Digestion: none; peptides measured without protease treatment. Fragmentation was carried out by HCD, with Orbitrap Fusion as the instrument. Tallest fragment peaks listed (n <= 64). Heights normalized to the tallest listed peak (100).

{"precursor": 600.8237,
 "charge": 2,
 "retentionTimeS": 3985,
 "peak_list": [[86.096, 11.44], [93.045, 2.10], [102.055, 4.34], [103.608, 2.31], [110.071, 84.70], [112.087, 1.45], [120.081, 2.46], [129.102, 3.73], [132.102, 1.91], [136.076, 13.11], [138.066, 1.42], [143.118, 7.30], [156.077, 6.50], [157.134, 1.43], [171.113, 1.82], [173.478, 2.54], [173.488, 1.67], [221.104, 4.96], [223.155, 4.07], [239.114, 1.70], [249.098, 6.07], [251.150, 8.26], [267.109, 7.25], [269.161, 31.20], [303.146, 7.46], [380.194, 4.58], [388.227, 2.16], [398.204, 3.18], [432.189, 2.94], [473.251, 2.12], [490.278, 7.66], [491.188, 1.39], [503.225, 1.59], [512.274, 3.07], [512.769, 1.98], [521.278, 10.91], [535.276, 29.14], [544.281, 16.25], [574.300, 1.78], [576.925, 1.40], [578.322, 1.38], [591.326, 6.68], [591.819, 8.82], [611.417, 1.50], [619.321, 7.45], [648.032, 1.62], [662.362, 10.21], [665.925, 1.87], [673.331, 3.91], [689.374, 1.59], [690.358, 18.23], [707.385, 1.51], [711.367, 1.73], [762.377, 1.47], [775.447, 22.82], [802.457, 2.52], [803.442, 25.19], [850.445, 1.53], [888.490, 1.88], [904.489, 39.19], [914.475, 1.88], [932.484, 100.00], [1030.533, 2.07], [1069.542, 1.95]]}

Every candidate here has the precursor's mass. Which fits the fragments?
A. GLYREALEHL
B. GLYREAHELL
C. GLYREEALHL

Selected: A, GLYREALEHL.

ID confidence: 0.99
Ions assigned:
- 86.096: Imm-L/I
- 102.055: Imm-E
- 110.071: Imm-H
- 112.087: Imm-R-NH3
- 132.102: y1
- 136.076: Imm-Y
- 143.118: a2
- 171.113: b2
- 239.114: int EH-CO
- 249.098: int EH-H2O
- 251.150: y2-H2O
- 267.109: int EH
- 269.161: y2
- 380.194: y3-H2O
- 398.204: y3
- 473.251: b4-NH3
- 490.278: b4
- 535.276: b9++
- 591.326: a5
- 591.819: prec-H2O++
- 619.321: b5
- 662.362: a6
- 673.331: b6-NH3
- 690.358: b6
- 711.367: y6
- 775.447: a7
- 803.442: b7
- 850.445: y7-NH3
- 904.489: a8
- 914.475: b8-H2O
- 932.484: b8
- 1030.533: y8
- 1069.542: b9